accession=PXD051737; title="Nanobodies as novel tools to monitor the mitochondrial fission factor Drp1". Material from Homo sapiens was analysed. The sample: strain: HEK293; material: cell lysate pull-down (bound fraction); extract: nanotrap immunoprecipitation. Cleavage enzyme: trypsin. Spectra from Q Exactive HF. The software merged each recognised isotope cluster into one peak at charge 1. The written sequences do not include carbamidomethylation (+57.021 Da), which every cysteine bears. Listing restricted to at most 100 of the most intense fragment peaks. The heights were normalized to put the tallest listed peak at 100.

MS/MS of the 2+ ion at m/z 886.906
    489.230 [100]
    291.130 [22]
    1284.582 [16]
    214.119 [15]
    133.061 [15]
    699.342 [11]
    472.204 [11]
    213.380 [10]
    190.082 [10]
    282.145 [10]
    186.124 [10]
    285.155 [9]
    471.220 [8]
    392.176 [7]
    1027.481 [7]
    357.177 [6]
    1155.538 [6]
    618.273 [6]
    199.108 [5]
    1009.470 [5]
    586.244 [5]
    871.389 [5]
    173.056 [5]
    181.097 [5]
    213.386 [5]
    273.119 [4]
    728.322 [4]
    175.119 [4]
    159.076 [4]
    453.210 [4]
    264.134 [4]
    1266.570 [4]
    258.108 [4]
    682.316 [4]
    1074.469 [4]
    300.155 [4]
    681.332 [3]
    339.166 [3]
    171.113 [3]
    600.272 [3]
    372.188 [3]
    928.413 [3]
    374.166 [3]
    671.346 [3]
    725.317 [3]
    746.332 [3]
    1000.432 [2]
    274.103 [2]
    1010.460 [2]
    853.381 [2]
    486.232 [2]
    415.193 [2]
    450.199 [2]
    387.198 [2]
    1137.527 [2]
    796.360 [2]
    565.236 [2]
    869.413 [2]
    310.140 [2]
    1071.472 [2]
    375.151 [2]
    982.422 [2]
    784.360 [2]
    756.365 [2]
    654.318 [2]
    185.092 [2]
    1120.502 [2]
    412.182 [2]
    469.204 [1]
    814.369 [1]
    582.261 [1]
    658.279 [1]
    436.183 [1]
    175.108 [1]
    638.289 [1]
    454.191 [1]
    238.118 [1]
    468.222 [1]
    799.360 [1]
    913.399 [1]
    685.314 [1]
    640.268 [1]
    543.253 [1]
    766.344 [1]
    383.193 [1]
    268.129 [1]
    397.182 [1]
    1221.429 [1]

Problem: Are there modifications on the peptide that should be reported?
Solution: None to report.

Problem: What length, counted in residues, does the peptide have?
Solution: Residues: 20.

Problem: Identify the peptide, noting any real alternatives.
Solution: NVASGGGGVGDGVQEPTTGN
Match probability: 0.99

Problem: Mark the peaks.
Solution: 133.061 (y1); 159.076 (internal AS); 171.113 (internal VA); 173.056 (y2-NH3); 181.097 (internal PT-H2O); 186.124 (a2); 190.082 (y2); 199.108 (internal PT); 214.119 (b2); 258.108 (internal QE); 268.129 (b3-NH3); 273.119 (y3-H2O); 274.103 (y3-NH3); 282.145 (internal PTT-H2O); 285.155 (b3); 291.130 (y3); 300.155 (internal PTT); 339.166 (internal VQE-H2O); 357.177 (internal VQE); 372.188 (b4); 374.166 (y4-H2O); 375.151 (y4-NH3); 392.176 (y4); 412.182 (b5-NH3); 468.222 (b6-H2O); 469.204 (b6-NH3); 471.220 (y5-H2O); 472.204 (y5-NH3); 486.232 (b6); 489.230 (y5); 543.253 (b7); 582.261 (b8-H2O); 600.272 (b8); 618.273 (y6); 671.346 (a9); 681.332 (b9-H2O); 682.316 (b9-NH3); 699.342 (b9); 728.322 (y7-H2O); 746.332 (y7); 756.365 (b10); 853.381 (b11-H2O); 871.389 (b11); 928.413 (b12); 1009.470 (b13-H2O); 1010.460 (b13-NH3); 1027.481 (b13); 1074.469 (y11); 1137.527 (b14-H2O); 1155.538 (b14); 1266.570 (b15-H2O); 1284.582 (b15)

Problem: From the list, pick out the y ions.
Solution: y1, y2, y3, y4, y5, y6, y7 and y11.

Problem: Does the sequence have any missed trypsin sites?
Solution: No, none.

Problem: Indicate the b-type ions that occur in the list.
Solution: b2, b3, b4, b6, b7, b8, b9, b10, b11, b12, b13, b14 and b15.

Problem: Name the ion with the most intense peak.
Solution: m/z 489.230: y5, the last 5 residues (PTTGN), charge 1+.